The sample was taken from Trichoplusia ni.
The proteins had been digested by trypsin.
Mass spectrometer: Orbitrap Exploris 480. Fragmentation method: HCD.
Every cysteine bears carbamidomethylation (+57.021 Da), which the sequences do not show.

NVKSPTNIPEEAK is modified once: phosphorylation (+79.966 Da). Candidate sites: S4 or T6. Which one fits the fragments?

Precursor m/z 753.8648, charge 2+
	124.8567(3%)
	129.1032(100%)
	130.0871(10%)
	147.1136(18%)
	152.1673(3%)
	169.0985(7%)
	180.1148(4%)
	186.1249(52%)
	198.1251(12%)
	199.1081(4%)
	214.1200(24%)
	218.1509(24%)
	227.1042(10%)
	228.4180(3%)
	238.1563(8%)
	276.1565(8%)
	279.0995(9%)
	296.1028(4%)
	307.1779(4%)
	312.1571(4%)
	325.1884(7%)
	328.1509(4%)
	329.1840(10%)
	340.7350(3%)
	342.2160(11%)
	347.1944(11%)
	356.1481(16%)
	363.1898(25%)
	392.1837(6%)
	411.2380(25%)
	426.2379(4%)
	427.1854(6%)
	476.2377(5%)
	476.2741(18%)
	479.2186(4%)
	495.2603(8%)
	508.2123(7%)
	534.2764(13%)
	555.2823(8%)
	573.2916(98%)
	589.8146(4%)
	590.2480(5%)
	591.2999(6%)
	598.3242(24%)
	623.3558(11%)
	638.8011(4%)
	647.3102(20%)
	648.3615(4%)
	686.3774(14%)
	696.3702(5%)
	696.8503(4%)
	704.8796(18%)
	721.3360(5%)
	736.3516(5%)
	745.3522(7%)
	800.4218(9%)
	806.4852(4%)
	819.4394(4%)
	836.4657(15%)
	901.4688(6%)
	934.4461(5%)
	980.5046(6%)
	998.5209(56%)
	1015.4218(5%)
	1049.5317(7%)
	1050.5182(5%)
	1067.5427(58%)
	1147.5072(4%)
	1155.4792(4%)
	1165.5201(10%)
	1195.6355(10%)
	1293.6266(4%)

Ion evidence (y8 at 901.4688 and y9 at 998.5209) fits S4, not T6. The peptide is NVKS(+79.97)PTNIPEEAK, with the modification on S4.

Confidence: high
Fragment annotation:
129.1032: y1-H2O
130.0871: y1-NH3
147.1136: y1
186.1249: a2
199.1081: PT internal
214.1200: b2
218.1509: y2
227.1042: PE internal
296.1028: KS(+79.97) internal
325.1884: b3-NH3
329.1840: y3-H2O
342.2160: b3
347.1944: y3
356.1481: PEE internal
411.2380: b4-H3PO4
426.2379: PTNI internal
427.1854: PEEA internal
476.2377: y4
534.2764: y10-H3PO4^2
555.2823: y5-H2O
573.2916: y5
598.3242: y11-H3PO4^2
638.8011: y11-NH3^2
647.3102: y11^2
686.3774: y6
696.8503: y12^2
704.8796: p-H3PO4^2
745.3522: p-NH3^2
800.4218: y7
836.4657: b8-H3PO4
901.4688: y8
934.4461: b8
980.5046: y9-H2O
998.5209: y9
1067.5427: y10-H3PO4
1147.5072: y10-H2O
1165.5201: y10
1195.6355: y11-H3PO4
1293.6266: y11